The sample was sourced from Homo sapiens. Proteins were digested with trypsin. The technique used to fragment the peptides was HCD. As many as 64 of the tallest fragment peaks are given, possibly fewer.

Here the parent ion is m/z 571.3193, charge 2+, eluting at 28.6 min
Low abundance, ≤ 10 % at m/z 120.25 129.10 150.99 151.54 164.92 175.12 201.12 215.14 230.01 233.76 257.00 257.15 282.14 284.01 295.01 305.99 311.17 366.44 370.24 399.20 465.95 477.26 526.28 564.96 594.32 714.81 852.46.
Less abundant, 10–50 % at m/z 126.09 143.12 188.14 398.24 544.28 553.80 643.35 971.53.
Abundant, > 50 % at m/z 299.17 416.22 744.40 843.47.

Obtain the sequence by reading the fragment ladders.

The neutral mass of the precursor (m/z 571.3193, 2+) is 1140.624 Da.

The y ladder begins at 19.018 (water plus a proton) and is read from the C-terminus:
y1 175.12: +156.10 = R
y ion 416.22: +241.10 = a stretch of undetermined residues
y ion 544.28: +128.06 = Q
y ion 643.35: +99.07 = V
y ion 744.40: +101.05 = T
y ion 843.47: +99.07 = V
y ion 971.53: +128.06 = Q
What remains between the final y ion and the whole peptide (MH+)? 170.10 = tentatively A + V, or G + L/I, order unknown

b series from the N-terminal end, starting value H+ (1.007):
b ion 299.17: +298.16 = a stretch of undetermined residues
b ion 398.24: +99.07 = V

That gives <gap 170.10>QVTVQ<gap 241.10>R; these steps do not settle the rest.

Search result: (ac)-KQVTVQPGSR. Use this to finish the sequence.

The gap of 170.10 is (ac)-K, calculated 170.106.
The gap of 241.10 is PGS, calculated 241.106.
The whole peptide comes to 1140.625 Da, against 1140.624 measured.

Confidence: 95%
Peak annotations: 175.12 (y1) | 416.22 (y4) | 544.28 (y5) | 643.35 (y6) | 744.40 (y7) | 843.47 (y8) | 971.53 (y9) | 299.17 (b2) | 398.24 (b3) | 399.20 (y4-NH3) | 526.28 (y5-H2O) | 477.26 (y9-H2O++) | 282.14 (b2-NH3) | 143.12 (a1) | 370.24 (a3) | 201.12 (internal VT)